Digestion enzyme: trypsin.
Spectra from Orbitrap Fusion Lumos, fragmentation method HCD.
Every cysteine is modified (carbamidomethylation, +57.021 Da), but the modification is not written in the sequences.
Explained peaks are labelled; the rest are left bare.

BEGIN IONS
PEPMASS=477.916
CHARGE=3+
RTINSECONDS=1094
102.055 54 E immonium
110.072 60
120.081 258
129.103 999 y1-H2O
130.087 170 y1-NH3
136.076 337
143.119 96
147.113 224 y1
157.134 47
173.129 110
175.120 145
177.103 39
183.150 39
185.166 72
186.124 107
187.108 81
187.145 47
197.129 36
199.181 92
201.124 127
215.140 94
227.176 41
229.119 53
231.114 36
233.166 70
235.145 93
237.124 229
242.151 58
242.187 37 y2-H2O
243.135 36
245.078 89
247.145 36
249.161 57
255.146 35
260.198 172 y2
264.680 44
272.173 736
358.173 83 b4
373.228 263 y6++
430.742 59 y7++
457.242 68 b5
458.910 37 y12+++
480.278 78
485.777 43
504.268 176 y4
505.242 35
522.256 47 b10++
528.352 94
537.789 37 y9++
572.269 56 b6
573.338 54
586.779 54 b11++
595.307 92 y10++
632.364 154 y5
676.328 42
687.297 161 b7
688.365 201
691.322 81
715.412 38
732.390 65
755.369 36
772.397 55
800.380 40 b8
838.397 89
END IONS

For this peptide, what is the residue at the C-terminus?
Residue: lysine (K).

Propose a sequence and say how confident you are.
#1 GGKDVDDLKDELK 99%